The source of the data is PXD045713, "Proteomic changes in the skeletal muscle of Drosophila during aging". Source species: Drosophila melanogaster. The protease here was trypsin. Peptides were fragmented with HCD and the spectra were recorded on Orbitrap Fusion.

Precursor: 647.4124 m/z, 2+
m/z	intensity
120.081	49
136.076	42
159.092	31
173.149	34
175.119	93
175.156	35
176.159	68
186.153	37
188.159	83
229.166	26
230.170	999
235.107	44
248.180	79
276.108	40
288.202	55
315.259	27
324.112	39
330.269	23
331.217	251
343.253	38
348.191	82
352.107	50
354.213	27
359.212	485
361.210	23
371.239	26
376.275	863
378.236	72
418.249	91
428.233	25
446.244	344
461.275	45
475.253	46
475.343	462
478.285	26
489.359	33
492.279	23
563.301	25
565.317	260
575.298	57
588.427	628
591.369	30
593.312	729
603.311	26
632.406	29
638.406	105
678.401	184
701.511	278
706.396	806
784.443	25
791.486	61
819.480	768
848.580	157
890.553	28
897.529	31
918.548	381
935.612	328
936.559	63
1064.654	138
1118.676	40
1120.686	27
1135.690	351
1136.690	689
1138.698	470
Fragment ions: 230.170 intact tag, 376.275 y1, 706.396 b4, 819.480 b5, 593.312 b3, 588.427 y3, 359.212 b1, 475.343 y2, 918.548 b6, 446.244 b2, 935.612 y6, 701.511 y4, 565.317 a3, 331.217 a1, 678.401 a4, 848.580 y5, 638.406 precursor-H2O^2, 418.249 a2, 348.191 internal-SFI, 791.486 a5, 575.298 b3-H2O, 120.081 immonium F, 461.275 internal-SFIL, 235.107 internal-SF, 890.553 a6, 428.233 b2-H2O
Interpretation: (tmt)-ESFILVK(tmt) 99%
Modifications: a TMT 6/10/11-plex tag on the N-terminus and a TMT 6/10/11-plex tag on K7
Chemical formula: C56[13C]8H106N10[15N]2O15
Calculated mass: 1292.8110 Da
Mass error: -0.6 ppm
Cleavages seen: 6 of 6
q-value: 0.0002
Taxon: Drosophila melanogaster
Precursor neutral mass: 1292.810 Da
Residues the ladder does not order: none